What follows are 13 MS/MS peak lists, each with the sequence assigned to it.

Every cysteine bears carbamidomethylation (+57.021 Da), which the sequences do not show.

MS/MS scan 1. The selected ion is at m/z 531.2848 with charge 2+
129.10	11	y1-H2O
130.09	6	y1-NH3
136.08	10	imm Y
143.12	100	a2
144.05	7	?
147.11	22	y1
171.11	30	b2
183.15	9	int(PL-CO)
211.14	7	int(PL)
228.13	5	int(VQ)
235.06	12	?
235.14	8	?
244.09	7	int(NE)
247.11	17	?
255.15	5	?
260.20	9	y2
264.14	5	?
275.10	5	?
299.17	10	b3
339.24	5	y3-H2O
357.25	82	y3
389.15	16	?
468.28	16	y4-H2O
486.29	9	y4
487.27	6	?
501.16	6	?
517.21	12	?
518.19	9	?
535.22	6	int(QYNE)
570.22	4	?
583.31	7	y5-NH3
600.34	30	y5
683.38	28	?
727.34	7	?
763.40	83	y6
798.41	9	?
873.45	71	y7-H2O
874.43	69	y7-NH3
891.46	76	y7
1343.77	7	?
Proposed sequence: AVQYNEPLK
Match probability: 99%
Explained intensity: 81%
Protein: Protein RRP5 homolog (Pdcd11, Q6NS46)

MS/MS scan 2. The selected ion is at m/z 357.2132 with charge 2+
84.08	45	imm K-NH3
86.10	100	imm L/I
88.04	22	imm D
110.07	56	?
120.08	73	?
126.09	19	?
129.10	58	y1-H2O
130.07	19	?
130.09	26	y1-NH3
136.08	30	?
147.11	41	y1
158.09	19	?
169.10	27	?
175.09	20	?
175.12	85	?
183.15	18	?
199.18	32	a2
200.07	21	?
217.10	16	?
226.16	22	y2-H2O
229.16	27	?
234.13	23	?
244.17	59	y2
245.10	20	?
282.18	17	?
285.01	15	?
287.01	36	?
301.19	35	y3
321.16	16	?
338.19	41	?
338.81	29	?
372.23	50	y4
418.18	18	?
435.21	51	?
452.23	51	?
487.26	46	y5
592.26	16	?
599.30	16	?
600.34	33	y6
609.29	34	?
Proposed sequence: IIDAGPK
Match probability: 99%
Explained intensity: 41%

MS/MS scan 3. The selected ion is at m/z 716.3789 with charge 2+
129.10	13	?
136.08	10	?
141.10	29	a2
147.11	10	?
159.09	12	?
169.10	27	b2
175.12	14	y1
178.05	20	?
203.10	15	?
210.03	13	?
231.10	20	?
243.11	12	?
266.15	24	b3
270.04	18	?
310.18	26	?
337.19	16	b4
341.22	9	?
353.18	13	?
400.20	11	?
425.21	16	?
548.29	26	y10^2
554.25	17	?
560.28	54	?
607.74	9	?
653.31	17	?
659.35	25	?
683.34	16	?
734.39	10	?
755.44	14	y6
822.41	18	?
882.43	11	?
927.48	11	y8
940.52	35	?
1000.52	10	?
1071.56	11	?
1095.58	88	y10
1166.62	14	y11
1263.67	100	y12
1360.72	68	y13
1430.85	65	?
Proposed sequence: APPAPAGDQELPLR
Match probability: 90%
Explained intensity: 45%
Protein: Predicted gene 4779 (Gm4779, A0A1B0GR91)

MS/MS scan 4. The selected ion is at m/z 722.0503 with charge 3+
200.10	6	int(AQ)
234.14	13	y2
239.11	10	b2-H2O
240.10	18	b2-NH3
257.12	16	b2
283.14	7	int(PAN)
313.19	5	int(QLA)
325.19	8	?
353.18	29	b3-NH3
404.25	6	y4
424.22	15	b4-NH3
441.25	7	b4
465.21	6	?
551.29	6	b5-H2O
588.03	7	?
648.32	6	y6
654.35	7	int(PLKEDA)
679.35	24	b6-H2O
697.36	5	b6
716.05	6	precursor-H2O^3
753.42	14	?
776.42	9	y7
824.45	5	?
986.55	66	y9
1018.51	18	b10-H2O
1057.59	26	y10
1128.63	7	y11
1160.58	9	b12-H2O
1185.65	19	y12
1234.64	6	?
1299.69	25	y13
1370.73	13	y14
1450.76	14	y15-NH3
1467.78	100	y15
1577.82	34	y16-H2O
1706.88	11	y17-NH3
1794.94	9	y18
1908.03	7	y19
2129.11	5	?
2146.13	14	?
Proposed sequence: QQLAQQPANGAAPLKEDAVSK
Match probability: 99%
Explained intensity: 89%
Protein: 28S rRNA (cytosine-C(5))-methyltransferase (Nop2, Q922K7)

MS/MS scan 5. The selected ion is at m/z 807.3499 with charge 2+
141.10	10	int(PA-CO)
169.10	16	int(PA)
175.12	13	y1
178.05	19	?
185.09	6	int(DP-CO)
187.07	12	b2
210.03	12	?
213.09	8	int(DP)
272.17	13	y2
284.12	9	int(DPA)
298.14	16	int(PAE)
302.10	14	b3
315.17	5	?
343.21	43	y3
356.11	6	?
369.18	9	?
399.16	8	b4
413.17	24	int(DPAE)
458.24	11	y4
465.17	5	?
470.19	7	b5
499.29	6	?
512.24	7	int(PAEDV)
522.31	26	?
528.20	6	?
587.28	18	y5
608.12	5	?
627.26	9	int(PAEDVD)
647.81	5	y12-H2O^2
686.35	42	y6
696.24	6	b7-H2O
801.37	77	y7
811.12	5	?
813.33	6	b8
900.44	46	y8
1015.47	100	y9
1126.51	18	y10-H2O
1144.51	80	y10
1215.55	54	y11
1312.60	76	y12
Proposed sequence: ADDPAEDVDVEDAPR
Match probability: 99%
Explained intensity: 88%
Protein: Histone-lysine N-methyltransferase NSD2 (Nsd2, Q8BVE8)

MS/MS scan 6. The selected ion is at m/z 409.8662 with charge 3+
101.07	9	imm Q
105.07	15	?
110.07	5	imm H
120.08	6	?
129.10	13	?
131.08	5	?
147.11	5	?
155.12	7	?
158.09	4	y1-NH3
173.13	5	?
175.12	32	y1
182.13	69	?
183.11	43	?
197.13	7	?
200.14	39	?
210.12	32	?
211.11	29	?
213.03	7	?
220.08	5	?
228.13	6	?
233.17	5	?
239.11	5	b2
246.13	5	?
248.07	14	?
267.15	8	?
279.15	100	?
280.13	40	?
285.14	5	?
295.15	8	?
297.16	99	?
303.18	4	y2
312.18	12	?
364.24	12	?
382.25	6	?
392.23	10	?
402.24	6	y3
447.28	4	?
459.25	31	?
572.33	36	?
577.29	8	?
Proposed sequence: THWANDTVQR
Match probability: 90%
Explained intensity: 8%
Protein: Nucleolus and neural progenitor protein (Nepro, Q8R2U2)

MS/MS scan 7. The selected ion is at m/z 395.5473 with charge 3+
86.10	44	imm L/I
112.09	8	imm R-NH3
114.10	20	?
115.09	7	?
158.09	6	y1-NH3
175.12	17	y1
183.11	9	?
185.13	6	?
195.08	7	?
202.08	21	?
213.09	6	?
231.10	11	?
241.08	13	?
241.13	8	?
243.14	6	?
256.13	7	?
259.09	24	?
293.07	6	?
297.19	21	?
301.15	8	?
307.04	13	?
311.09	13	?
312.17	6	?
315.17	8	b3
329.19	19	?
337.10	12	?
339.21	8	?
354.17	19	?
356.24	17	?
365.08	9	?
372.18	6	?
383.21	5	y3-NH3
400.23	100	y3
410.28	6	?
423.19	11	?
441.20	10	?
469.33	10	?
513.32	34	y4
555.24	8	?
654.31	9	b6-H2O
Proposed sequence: VQSDLELPQR
Match probability: 90%
Explained intensity: 40%
Protein: Chaperonin containing TCP1 subunit 8-like 1 (Cct8l1, Q80YT3)

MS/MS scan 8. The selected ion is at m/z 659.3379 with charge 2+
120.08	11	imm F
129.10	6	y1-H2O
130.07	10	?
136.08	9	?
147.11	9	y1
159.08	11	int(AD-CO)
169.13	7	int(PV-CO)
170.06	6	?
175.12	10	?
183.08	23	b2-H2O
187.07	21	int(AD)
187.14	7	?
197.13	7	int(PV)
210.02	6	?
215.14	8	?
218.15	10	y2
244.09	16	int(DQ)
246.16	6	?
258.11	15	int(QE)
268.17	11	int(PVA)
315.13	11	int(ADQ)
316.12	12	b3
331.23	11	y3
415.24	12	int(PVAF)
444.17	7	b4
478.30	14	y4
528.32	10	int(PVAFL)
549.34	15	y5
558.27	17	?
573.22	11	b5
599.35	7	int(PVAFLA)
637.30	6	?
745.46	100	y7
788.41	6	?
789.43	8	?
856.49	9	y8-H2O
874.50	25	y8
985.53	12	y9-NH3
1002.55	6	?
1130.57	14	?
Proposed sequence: [Acetyl]-SADQEPVAFLAK
Match probability: 99%
Explained intensity: 77%
Protein: CCAAT/enhancer-binding protein zeta (Cebpz, P53569)

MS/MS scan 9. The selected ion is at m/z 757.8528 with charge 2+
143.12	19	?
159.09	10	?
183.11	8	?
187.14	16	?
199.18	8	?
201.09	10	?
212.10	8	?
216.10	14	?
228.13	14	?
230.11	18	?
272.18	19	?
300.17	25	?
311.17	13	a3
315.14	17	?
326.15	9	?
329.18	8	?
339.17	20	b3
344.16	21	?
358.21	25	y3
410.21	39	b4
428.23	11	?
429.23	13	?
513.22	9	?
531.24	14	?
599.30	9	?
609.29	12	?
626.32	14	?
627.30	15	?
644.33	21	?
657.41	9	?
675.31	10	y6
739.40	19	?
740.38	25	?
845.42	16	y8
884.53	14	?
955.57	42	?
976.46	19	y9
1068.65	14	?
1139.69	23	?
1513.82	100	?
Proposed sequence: [Gln->pyro-Glu]-QNLAEMGLAMDPNK
Match probability: 90%
Explained intensity: 19%
Protein: Nucleolar protein 16 (Nop16, Q9CPT5)

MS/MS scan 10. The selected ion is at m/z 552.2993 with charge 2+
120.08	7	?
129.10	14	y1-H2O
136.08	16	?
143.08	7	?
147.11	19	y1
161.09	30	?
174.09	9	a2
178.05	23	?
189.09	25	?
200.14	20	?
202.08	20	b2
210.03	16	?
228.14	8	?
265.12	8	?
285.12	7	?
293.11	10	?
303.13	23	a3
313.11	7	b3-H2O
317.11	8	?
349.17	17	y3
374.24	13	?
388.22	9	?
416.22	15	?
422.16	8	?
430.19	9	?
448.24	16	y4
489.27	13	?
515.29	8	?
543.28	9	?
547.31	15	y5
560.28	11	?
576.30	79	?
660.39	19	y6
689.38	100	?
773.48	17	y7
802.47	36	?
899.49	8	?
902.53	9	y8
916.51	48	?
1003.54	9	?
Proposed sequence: NSELLVVSDK
Match probability: 99%
Explained intensity: 25%
Protein: Nucleolar protein 14 (Nop14, Q8R3N1)

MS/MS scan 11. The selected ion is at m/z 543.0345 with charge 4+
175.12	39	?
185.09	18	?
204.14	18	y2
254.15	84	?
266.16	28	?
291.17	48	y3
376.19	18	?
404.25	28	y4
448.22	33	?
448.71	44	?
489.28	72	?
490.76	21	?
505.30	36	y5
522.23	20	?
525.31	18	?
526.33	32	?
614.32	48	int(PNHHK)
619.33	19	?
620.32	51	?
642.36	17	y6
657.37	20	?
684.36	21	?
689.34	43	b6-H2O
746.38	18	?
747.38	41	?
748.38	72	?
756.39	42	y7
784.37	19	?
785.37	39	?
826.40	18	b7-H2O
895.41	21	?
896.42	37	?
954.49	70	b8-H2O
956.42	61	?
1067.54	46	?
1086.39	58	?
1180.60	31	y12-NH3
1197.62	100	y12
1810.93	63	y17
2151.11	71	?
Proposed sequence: ETKPNHHKPSSAVNHTISGK
Match probability: 90%
Explained intensity: 36%
Protein: Protein Jumonji (Jarid2, Q62315)

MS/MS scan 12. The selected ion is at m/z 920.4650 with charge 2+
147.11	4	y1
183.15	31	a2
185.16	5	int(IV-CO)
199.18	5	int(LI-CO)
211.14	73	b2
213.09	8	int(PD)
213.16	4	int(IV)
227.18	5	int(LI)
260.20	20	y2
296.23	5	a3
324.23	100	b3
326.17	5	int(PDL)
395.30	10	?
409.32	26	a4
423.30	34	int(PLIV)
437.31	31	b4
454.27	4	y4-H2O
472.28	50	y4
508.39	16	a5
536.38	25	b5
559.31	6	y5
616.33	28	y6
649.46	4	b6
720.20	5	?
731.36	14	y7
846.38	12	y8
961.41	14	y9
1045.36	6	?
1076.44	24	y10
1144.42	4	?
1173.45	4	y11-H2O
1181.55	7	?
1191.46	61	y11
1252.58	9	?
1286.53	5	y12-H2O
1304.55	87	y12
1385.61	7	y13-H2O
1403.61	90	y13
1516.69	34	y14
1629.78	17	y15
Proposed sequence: LPLIVIDDDDDGSPDLK
Match probability: 99%
Explained intensity: 95%
Protein: Germ cell nuclear acidic protein (Gcna, A0A1D9BZF0)

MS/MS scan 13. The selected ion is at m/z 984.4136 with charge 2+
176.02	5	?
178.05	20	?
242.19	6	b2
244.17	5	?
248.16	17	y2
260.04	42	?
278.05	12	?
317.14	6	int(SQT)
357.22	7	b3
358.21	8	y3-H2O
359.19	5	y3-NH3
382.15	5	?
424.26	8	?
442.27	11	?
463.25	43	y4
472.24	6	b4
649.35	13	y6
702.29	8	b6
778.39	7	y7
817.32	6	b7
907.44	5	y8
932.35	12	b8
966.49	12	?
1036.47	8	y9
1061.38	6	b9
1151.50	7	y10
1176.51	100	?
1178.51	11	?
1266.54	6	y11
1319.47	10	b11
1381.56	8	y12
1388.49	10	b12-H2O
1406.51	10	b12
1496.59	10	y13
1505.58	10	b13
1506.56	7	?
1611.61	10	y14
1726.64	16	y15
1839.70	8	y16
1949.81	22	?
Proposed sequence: KLDDDDDDEEESVSQTK
Match probability: 99%
Explained intensity: 51%

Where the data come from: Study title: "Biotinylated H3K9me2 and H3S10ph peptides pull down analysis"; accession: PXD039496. The sample is from Mus musculus. Digestion enzyme: trypsin. The experiment used Orbitrap Fusion Lumos as its mass spectrometer. Fragments with a clear isotope pattern were recalculated as singly charged ions.